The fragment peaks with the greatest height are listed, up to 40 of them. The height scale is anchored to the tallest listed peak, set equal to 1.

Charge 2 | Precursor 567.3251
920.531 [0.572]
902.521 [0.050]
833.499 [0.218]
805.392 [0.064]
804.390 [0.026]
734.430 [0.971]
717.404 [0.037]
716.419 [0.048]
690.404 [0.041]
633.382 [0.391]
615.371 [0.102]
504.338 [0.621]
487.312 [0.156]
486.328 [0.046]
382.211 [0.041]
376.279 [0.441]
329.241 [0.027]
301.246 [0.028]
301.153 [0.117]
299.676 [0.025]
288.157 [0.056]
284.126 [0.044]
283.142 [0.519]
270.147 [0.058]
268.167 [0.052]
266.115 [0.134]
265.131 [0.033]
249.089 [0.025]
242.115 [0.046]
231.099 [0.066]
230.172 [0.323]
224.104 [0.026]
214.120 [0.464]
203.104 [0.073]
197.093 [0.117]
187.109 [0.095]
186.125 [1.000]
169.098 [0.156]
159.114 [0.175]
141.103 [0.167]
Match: NVSVTEQK[TMT6plex]
P(correct): 99%
Lower-ranked matches: none found
Mods: a TMT 6/10/11-plex tag on K8
Chemical formula: C45[13C]4H85N12[15N]O17
Explained intensity: 91%
Organism: Desulfitobacterium hafniense
Order not fixed by the main ion series: N1-V2
Ion assignments:
  159.114 internal VS-28
  169.098 internal VS-18
  186.125 a2
  187.109 internal VS
  197.093 b2-17
  203.104 internal TE-28
  214.120 b2
  230.172 cleaved tag
  231.099 internal TE
  270.147 internal SVT-18
  283.142 b3-18
  284.126 b3-17
  288.157 internal SVT
  301.153 b3
  376.279 y1
  382.211 b4-18
  486.328 y2-18
  487.312 y2-17
  504.338 y2
  615.371 y3-18
  633.382 y3
  716.419 y4-18
  717.404 y4-17
  734.430 y4
  833.499 y5
  902.521 y6-18
  920.531 y6

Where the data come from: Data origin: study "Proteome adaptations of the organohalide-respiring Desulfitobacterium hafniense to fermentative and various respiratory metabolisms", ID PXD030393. This one is from Desulfitobacterium hafniense DCB-2. Sample details: strain: DCB-2; material: cells; extract: OFF-Gel peptide fraction; fraction: 05. Proteolysis: trypsin. Instrument = Orbitrap Fusion Lumos; fragmentation = HCD.